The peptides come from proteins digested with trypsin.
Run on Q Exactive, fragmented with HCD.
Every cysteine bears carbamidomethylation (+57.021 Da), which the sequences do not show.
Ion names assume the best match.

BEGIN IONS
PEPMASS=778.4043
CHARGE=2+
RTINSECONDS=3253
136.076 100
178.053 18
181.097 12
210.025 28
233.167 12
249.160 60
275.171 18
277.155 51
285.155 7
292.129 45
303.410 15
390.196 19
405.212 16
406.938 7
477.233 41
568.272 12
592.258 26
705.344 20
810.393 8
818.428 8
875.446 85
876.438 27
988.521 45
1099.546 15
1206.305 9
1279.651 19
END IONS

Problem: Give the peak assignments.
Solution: Imm-Y 136.08 | a2 249.16 | y3 275.17 | b2 277.16 | internal-YQ 292.13 | y4 390.20 | internal-LYQ 405.21 | y5 477.23 | b4 568.27 | y6 592.26 | y7 705.34 | y8 818.43 | y9 875.45 | y10 988.52 | y11-NH3 1099.55 | y12 1279.65

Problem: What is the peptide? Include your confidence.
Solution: YLYQIGLIDSN[Deamidated]GAK
Conf.: 98%

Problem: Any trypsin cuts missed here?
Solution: Zero.